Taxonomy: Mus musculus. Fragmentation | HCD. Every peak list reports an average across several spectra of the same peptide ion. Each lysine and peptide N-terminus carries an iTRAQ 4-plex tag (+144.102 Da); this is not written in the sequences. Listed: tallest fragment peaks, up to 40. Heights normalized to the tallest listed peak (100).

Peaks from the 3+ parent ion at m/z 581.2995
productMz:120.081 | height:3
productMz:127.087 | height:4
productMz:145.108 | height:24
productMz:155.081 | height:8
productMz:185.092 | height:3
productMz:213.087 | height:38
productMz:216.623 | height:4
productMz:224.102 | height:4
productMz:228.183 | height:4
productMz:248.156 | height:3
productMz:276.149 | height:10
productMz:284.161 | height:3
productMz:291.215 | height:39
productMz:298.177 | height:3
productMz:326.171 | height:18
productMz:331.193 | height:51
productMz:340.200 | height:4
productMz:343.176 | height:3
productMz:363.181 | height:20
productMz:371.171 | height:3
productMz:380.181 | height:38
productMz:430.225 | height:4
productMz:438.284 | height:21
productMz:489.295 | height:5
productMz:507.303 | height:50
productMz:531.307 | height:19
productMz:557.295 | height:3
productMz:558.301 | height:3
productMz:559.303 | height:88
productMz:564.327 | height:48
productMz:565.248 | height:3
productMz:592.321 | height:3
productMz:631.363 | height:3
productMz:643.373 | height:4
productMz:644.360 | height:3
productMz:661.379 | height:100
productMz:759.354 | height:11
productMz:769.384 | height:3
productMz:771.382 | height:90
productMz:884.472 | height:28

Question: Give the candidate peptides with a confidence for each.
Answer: MSPVPDLVPGS[Phospho]FK
Reliability: 99%
Lower-ranked matches: none close

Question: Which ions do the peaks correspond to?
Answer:
661.379  y5-H3PO4
771.382  b6
559.303  b4
331.193  y5-H3PO4^2
507.303  y3-H3PO4
564.327  y4-H3PO4
291.215  y1
380.181  y5^2
213.087  int PD
884.472  b7
145.108  whole tag
438.284  y2
363.181  b2
531.307  a4
326.171  int PDL
759.354  y5
276.149  b1
155.081  int PG
127.087  int PG-CO
120.081  F immonium
248.156  a1
371.171  y5-H2O^2
185.092  int SP
284.161  int SPV

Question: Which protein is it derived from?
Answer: Fibrinogen alpha chain (Fga, E9PV24), residues 227 to 239.